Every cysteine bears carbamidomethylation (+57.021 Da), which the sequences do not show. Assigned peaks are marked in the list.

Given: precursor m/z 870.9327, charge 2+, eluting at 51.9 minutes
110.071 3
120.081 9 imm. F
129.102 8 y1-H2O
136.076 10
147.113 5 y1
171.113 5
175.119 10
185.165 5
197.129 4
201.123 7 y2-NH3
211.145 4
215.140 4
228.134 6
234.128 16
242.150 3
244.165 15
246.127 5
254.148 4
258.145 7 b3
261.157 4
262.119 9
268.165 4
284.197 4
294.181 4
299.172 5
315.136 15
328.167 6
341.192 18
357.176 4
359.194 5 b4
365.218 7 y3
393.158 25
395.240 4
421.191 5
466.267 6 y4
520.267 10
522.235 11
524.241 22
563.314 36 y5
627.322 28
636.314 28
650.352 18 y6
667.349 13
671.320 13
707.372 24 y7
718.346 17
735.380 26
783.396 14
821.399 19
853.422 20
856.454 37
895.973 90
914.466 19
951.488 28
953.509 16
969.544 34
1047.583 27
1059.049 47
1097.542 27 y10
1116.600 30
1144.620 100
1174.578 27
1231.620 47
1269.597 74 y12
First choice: SGLTLGDFGWGSPTFAK (99%)
Modifications: none; Formula: C81H117N19O24; Precursor mass error: -0.6 ppm; Bond coverage: 10 of 16; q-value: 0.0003; Order not shown by the fragments: S1-L3, G6-D7, F8-W10, F15-A16

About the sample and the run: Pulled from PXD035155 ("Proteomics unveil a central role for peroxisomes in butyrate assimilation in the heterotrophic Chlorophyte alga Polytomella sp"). The sample derives from Polytomella sp. SAG 198.80. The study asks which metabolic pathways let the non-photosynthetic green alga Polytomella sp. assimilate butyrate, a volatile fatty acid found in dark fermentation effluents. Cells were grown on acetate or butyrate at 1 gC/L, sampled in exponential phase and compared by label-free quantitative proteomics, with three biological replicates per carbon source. Total cell proteins stacked in 12% SDS-PAGE, in-gel trypsin digestion; nanoLC-MS/MS on Ultimate 3000 RSLCnano with C18 column (80 min gradient) and Q Exactive HF; label-free MS1 quantification. The digesting enzyme was trypsin. Measurements were performed with Q Exactive HF as the instrument.